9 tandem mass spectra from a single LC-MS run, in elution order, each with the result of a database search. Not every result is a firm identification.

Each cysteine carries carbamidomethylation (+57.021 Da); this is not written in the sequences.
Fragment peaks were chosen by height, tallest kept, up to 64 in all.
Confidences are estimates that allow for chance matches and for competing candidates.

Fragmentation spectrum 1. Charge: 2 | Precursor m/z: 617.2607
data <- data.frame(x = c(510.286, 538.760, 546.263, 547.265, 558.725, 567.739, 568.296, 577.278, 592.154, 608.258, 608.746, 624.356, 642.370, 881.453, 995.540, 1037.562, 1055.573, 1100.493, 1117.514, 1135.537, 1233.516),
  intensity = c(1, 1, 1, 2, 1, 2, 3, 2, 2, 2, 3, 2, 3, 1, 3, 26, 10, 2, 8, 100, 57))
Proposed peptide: S(+79.97)RST(+79.97)PVRDR
How sure: 35%
Close rivals: S(+79.97)RS(+79.97)TPVRDR (15%); SRS(+79.97)T(+79.97)PVRDR (10%)
Interpreted peaks, taking the likeliest candidate:
ion	m/z
b4	592.154
p-H2O(2+)	608.258
p-NH3(2+)	608.746
y5-H2O	624.356
y5	642.370
p	1233.516

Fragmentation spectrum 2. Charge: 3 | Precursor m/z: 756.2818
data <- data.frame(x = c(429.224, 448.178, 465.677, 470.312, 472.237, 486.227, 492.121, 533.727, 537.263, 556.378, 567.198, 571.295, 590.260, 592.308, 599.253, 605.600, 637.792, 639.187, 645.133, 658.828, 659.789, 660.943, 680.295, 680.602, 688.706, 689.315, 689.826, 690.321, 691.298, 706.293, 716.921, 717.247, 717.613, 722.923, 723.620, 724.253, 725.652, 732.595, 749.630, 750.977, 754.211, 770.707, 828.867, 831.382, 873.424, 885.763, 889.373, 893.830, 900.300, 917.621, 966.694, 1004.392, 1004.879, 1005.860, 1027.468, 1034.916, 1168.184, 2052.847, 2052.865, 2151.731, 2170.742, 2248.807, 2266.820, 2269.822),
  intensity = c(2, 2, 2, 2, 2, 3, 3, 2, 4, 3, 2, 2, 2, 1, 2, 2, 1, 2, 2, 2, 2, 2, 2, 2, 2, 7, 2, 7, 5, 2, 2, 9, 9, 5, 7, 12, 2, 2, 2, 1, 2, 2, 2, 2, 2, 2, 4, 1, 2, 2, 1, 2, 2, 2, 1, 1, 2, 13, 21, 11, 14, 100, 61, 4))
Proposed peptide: EESS(+79.97)DDEDKES(+79.97)EEEPPKK
How sure: 25%
Close rivals: EES(+79.97)SDDEDKES(+79.97)EEEPPKK (25%); EES(+79.97)S(+79.97)DDEDKESEEEPPKK (5%)
Interpreted peaks, taking the likeliest candidate:
ion	m/z
p-H3PO4(3+)	723.620
b12(2+)	770.707
y14-H3PO4(2+)	828.867
y16(2+)	1004.879
p	2266.820

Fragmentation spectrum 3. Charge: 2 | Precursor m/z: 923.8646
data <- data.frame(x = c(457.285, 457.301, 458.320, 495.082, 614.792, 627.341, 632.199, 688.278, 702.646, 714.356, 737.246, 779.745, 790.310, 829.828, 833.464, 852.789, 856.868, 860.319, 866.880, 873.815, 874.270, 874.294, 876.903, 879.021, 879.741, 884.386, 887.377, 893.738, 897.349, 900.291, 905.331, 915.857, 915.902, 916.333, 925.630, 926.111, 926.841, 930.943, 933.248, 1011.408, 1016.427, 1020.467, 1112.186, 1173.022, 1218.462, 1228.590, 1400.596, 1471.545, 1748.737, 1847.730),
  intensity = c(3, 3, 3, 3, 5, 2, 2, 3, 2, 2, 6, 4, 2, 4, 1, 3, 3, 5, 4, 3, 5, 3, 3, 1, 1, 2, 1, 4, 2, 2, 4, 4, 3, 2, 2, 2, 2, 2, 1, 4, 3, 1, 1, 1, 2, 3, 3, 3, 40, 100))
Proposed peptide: STCGDSEVEEES(+79.97)PGKR
How sure: 90%
Mods: phosphorylation on S12 | Error: +3.2 ppm | Cleavages seen: 4 of 15 | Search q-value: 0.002 | Source protein: Bromodomain-containing protein 1 (BRD1, O95696) | Residues the ladder does not order: S1-T2, C3-E7, E9-S12, P13-R16
Interpreted peaks:
ion	m/z
y4	457.285
y11-H3PO4(2+)	614.792
b7	737.246
y14(2+)	829.828
y8	1011.408
y11-H3PO4	1228.590

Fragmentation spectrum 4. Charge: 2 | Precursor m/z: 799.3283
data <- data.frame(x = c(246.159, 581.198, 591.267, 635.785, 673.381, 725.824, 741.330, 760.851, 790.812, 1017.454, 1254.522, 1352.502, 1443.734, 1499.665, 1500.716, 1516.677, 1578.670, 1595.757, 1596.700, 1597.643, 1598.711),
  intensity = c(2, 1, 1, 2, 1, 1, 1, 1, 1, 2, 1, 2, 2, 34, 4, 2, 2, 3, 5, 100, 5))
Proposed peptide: ANS(+79.97)LDNERCPDAR
How sure: 60%
Interpreted peaks:
ion	m/z
y2	246.159
b5	581.198
p-NH3(2+)	790.812
y8	1017.454
b11-H3PO4	1254.522
b11	1352.502
p	1597.643

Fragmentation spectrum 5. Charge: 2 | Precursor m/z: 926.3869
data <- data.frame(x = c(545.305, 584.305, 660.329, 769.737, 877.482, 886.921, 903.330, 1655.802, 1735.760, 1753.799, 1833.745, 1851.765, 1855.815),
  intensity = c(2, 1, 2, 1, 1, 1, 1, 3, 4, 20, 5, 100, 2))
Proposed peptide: SSARLS(+79.97)QS(+79.97)SQDSSPVR
How sure: 10%
Close rivals: SSARLS(+79.97)QSS(+79.97)QDSSPVR (10%); SS(+79.97)ARLSQS(+79.97)SQDSSPVR (5%); S(+79.97)SARLSQS(+79.97)SQDSSPVR (5%)
Interpreted peaks, taking the likeliest candidate:
ion	m/z
y5	545.305
b6-H3PO4	584.305
y6	660.329
p	1851.765

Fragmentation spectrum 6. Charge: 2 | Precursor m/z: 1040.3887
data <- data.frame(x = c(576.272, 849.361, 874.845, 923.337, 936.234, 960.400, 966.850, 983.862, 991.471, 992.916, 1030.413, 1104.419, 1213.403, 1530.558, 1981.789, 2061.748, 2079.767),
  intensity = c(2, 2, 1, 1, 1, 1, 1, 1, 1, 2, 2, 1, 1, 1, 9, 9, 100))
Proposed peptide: FSGEEGEIEDDES(+79.97)GTENR
How sure: 85%
Mods: phosphorylation on S13 | Error: +1.9 ppm | Cleavages seen: 5 of 17 | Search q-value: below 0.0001 | Source protein: Thyroid hormone receptor-associated protein 3 (THRAP3, Q9Y2W1) | Residues the ladder does not order: G3-E5, G6-I8, E9-S13, G14-R18
Interpreted peaks:
ion	m/z
y5	576.272
b8	849.361
y16(2+)	923.337
b9-H2O	960.400
y17(2+)	966.850
y10-H2O	1213.403
y13	1530.558
p	2079.767

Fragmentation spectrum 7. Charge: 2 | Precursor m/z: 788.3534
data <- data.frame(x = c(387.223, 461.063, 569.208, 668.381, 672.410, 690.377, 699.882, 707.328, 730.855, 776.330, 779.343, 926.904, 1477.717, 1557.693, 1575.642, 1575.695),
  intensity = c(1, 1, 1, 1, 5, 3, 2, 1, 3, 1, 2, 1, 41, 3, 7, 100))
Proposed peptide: TRQPS(+79.97)SS(+79.97)PSSIIR
How sure: 20%
Close rivals: TRQPSS(+79.97)S(+79.97)PSSIIR (15%); T(+79.97)RQPSSS(+79.97)PSSIIR (15%)
Interpreted peaks, taking the likeliest candidate:
ion	m/z
y6	672.410
p-H2O(2+)	779.343
p	1575.695

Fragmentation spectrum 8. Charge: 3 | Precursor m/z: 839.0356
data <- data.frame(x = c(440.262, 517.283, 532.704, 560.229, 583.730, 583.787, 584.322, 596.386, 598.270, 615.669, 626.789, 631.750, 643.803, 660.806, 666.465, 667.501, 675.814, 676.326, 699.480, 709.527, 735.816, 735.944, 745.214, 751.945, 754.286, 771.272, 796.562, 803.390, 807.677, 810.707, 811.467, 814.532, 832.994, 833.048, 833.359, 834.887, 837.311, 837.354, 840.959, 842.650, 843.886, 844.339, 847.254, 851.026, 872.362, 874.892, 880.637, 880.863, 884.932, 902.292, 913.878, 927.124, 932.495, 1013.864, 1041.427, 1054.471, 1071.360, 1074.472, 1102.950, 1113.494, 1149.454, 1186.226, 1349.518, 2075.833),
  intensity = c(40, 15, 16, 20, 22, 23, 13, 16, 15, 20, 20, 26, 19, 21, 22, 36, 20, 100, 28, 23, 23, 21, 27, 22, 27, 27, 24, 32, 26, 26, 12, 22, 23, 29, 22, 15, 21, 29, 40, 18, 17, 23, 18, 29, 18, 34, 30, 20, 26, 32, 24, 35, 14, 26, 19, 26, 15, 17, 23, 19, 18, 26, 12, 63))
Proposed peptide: RPSADSES(+79.97)PGTPSPDGAAWEPPAR
How sure: 70%
Close rivals: RPSADS(+79.97)ESPGTPSPDGAAWEPPAR (10%); RPS(+79.97)ADSESPGTPSPDGAAWEPPAR (5%)
Source protein: Rho guanine nucleotide exchange factor 17 (ARHGEF17, Q96PE2)
Interpreted peaks, taking the likeliest candidate:
ion	m/z
y4	440.262
b10(2+)	532.704
y11(2+)	583.787
b12(2+)	631.750
y13(2+)	675.814
y16(2+)	803.390
p-NH3(3+)	833.359
b18-NH3(2+)	872.362
b18(2+)	880.863
b13	1349.518
b20	2075.833

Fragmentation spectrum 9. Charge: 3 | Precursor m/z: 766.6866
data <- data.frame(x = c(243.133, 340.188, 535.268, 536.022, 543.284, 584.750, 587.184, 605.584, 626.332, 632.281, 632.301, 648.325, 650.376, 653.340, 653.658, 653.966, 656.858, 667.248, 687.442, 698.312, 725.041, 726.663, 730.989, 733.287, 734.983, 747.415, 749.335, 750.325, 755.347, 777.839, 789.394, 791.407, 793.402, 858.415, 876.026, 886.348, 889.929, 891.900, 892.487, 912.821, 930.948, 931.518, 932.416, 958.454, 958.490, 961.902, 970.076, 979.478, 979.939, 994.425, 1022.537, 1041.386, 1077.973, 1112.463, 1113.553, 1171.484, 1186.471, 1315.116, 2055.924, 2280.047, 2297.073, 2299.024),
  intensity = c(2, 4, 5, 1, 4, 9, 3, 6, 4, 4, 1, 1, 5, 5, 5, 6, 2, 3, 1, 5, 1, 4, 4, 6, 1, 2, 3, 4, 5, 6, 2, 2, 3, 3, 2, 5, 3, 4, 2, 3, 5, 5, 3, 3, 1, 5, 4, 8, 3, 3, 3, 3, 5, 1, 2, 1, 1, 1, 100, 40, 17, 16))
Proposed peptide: ELPPELSHLDPNS(+79.97)PMREEK
How sure: 90%
Mods: phosphorylation on S13 | Error: -0.8 ppm | Cleavages seen: 3 of 18 | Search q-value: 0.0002 | Source protein: Chromatin remodeling regulator CECR2 (CECR2, Q9BXF3) | Residues the ladder does not order: E1-L2, P4-S13, P14-K19
Interpreted peaks:
ion	m/z
b2	243.133
b3	340.188
y6	789.394
y7-H3PO4	858.415
y16-H3PO4(2+)	930.948
y17-H3PO4(2+)	979.478
y16(2+)	979.939
b10-H2O	1113.553
y17	2055.924

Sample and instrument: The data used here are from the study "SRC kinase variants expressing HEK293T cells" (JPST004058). Species sampled: Homo sapiens. Protease for the digest: trypsin.